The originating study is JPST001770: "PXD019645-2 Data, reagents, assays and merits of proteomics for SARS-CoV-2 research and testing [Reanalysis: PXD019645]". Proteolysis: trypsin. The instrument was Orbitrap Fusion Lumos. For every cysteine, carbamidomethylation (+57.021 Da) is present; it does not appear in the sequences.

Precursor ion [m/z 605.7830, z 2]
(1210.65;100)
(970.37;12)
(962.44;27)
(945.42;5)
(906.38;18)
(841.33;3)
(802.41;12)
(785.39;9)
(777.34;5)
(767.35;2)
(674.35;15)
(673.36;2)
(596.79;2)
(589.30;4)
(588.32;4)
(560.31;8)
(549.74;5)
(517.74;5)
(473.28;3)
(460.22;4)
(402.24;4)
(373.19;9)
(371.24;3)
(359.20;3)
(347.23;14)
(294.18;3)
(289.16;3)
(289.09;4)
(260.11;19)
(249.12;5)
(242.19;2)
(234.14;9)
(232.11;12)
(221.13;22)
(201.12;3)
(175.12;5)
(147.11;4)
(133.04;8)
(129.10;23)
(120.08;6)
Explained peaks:
y1 +R 175.12
y2 +N 289.16
y3 +L 402.24
y4 +A 473.28
y5 +S 560.31
y6 +N 674.35
y7 +Q 802.41
y8 +C 962.44
b2 +TF 249.12
y7-NH3 785.39
y8-NH3 945.42
a2 221.13
imm F 120.08
imm C(cam) 133.04
Top hit: TFCQNSALNR (99%)
Formula: C49H79N17O17S
Monoisotopic mass: 1209.5561 Da
Neutral mass: 1209.551 Da